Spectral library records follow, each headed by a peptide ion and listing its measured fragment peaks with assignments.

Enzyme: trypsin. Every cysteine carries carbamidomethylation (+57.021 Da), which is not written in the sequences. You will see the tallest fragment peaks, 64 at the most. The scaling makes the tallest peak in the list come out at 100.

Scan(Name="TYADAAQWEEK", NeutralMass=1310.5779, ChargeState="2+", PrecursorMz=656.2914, msms=[
    (237.121, 36, "a2"),
    (336.148, 20),
    (337.155, 35),
    (355.125, 26),
    (359.136, 15),
    (367.168, 13),
    (400.149, 11),
    (402.140, 20),
    (433.169, 16, "b4-H2O"),
    (451.180, 35, "b4"),
    (453.227, 10),
    (457.272, 6),
    (458.252, 14),
    (498.190, 19),
    (545.109, 14),
    (555.252, 24),
    (560.310, 14),
    (583.669, 15),
    (589.331, 17),
    (591.270, 27, "y4"),
    (591.315, 16),
    (592.281, 45),
    (594.256, 8),
    (598.262, 19),
    (603.784, 10),
    (606.232, 8),
    (622.332, 14),
    (638.775, 26),
    (647.284, 15, "precursor-H2O++"),
    (669.228, 16),
    (689.327, 13),
    (691.351, 7),
    (717.280, 17),
    (718.665, 22),
    (720.336, 13),
    (754.298, 23),
    (861.402, 52, "y7"),
    (907.390, 8, "b8"),
    (941.467, 13),
    (976.441, 14, "y8"),
    (977.481, 10),
    (996.484, 7),
    (1037.447, 13),
    (1047.480, 19, "y9"),
    (1048.480, 39),
    (1310.581, 100)
])
Confidence in the match: 0.99

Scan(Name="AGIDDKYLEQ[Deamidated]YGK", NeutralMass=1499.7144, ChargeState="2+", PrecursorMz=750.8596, msms=[
    (367.192, 1, "y3"),
    (472.200, 2, "b5"),
    (496.233, 1, "y4"),
    (625.274, 2, "y5"),
    (738.360, 3, "y6"),
    (741.853, 2, "precursor-H2O++"),
    (745.346, 1, "b7-H2O"),
    (762.356, 2),
    (901.429, 3, "y7"),
    (1259.572, 4, "y10"),
    (1429.676, 6, "y12"),
    (1483.707, 2),
    (1500.713, 100, "precursor")
])
Confidence in the match: 0.98